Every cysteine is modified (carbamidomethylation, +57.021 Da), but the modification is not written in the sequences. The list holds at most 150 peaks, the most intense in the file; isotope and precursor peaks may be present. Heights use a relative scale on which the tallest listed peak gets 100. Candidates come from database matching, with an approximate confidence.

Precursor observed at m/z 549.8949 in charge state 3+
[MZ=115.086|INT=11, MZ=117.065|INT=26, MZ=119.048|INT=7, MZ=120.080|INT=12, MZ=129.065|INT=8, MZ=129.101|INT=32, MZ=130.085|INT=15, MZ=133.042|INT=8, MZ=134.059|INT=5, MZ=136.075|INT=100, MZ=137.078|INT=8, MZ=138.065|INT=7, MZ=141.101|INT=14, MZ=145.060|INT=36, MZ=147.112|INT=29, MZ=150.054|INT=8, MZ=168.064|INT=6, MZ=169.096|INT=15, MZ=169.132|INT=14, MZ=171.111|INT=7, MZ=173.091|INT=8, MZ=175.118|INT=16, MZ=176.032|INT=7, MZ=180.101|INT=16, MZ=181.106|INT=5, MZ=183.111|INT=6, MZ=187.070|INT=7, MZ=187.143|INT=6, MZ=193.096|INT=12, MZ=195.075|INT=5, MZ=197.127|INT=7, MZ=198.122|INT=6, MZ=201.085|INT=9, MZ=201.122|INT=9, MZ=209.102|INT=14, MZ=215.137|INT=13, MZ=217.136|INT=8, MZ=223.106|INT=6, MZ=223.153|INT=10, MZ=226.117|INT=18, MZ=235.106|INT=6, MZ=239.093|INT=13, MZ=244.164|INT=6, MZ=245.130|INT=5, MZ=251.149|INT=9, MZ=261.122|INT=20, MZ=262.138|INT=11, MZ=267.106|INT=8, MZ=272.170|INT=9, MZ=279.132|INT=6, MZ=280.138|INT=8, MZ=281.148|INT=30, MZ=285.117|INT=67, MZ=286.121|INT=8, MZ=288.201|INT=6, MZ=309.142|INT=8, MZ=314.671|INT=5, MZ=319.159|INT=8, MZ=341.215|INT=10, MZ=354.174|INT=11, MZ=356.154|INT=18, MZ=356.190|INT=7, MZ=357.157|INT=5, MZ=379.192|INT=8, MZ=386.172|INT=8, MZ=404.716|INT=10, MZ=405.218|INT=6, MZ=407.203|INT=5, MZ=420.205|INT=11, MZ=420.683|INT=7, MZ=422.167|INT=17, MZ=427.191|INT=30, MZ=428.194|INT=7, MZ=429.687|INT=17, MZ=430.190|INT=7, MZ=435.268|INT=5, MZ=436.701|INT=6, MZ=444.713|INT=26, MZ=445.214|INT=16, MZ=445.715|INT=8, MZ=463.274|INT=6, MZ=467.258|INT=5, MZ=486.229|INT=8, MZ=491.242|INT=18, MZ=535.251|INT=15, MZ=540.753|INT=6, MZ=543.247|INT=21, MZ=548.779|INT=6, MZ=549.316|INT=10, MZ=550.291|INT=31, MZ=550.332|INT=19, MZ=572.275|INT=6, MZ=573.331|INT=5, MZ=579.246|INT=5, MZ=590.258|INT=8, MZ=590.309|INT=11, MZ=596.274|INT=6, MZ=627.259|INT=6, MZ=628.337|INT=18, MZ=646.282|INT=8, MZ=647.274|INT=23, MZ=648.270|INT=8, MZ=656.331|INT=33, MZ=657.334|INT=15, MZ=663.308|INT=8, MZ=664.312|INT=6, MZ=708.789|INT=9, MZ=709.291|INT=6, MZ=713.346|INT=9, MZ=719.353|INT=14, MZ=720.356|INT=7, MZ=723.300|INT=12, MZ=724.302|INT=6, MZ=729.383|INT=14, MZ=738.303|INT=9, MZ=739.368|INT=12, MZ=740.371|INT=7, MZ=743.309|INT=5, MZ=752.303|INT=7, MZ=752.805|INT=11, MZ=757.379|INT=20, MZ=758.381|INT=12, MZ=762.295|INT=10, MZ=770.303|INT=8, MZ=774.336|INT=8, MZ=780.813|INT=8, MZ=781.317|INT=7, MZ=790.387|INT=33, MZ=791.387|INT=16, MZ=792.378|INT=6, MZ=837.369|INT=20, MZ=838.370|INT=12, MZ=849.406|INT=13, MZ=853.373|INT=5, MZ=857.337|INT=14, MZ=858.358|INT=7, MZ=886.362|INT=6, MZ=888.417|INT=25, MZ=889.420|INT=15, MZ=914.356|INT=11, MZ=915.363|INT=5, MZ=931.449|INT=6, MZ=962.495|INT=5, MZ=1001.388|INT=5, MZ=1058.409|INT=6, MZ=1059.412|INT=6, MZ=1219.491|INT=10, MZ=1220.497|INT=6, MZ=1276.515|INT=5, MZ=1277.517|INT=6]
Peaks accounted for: [(117.065, "a2"), (134.059, "y2-H2O²⁺"), (136.075, "Y immonium"), (137.078, "Y immonium+i"), (145.060, "b2"), (267.106, "y2-H2O"), (280.138, "int AAH"), (285.117, "y2"), (286.121, "y2+i"), (356.154, "y3"), (357.157, "y3+i"), (407.203, "int SYR"), (427.191, "y4"), (428.194, "y4+i"), (590.258, "y5"), (627.259, "y11²⁺"), (647.274, "y6"), (708.789, "y12²⁺"), (709.291, "y12²⁺+i"), (723.300, "b7"), (724.302, "b7+i"), (752.303, "y13²⁺"), (752.805, "y13²⁺+i"), (762.295, "y7"), (780.813, "y14²⁺"), (781.317, "y14²⁺+i"), (886.362, "b8"), (1001.388, "b9"), (1058.409, "b10"), (1059.412, "b10+i")]
ID: SGSYRDGYDGYAAHE (very high, 99%)
Mods: none; Formula: C70H94N20O27; Monoisotopic mass: 1646.6597 Da; Precursor error: +1.9 ppm; Intensity explained: 26%; Protein match: Cold inducible RNA binding protein a (cirbpa, A0A671WTP3); Position in protein: 168-182; Organism: Sparus aurata; Observed mass: 1646.663 Da; Order taken from the database: R5-G7, H14-E15
Probable co-eluting peptide: AREEGLTPQQICDK, 3+, precursor 548.94. Ions: y1 147.112, y2 262.138, y3 422.167, b4 486.229, y4 535.251, b5 543.247, b6 656.331, y5 663.308, b7 757.379, y7 888.417

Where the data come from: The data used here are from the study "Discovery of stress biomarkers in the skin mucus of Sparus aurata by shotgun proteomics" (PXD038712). This sample is of Sparus aurata origin. Sample conditions: material: skin mucus; treatment: hypoxia. Cleavage enzyme: trypsin. Instrument of acquisition: Q Exactive.